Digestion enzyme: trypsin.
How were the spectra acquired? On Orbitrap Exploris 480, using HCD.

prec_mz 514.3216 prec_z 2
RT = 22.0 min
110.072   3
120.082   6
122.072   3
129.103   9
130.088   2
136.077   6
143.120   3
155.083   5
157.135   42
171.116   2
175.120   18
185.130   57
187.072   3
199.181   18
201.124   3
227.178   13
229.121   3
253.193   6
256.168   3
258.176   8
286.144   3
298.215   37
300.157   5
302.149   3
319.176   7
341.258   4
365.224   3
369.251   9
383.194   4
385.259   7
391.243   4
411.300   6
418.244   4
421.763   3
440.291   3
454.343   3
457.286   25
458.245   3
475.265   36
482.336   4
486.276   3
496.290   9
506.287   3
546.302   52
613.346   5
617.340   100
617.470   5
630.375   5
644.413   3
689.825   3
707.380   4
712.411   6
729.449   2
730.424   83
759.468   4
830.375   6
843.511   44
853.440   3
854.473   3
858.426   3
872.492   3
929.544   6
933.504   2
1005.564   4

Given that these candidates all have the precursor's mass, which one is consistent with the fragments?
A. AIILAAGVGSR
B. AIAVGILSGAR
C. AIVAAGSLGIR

Answer: A, AIILAAGVGSR. b and y ion matches: 12 for A, 4 for B and 3 for C.

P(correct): 0.99
Peak annotations:
mz,ion
157.135,a2
175.120,y1
185.130,b2
199.181,int(II-CO)
227.178,int(II)
256.168,int(LAA)
298.215,b3
302.149,y3-NH3
319.176,y3
369.251,int(ILAA)
411.300,b4
418.244,y4
454.343,a5
475.265,y5
482.336,b5
546.302,y6
617.340,y7
712.411,y8-H2O
730.424,y8
843.511,y9